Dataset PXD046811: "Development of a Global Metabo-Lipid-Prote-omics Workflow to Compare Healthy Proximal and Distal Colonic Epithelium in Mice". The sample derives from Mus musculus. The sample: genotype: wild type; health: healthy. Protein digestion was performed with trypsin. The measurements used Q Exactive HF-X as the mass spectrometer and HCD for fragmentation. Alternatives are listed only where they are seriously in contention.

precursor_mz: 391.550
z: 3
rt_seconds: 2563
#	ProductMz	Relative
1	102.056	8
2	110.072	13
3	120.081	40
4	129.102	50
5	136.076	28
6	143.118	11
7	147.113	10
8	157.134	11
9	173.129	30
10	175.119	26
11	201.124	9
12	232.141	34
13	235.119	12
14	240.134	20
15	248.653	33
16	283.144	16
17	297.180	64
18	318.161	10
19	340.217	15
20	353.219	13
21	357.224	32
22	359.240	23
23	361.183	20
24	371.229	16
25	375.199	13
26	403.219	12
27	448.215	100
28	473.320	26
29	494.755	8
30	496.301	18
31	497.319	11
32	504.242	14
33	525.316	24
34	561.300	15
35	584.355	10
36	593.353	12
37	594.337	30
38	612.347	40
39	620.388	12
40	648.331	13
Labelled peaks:
mz,ion
175.119,y1+ +R
232.141,y2+ +G
361.183,y3+ +E
448.215,y4+ +S
561.300,y5+ +L
648.331,y6+ +S
357.224,b3+ +SRL
525.316,b5+ +PA
612.347,b6+ +S
594.337,b6-H2O+
497.319,a5+
584.355,a6+
102.056,imm E
Sequence: SRLPASLSEGR - 0.99
Molecular formula: C48H85N17O17
Bonds covered: 7 of 10
From protein: Mucin-2 (Fcgbp, E9Q9C6)
Neutral mass: 1171.628 Da
Order not fixed by the main ion series: S1-L3, P4-A5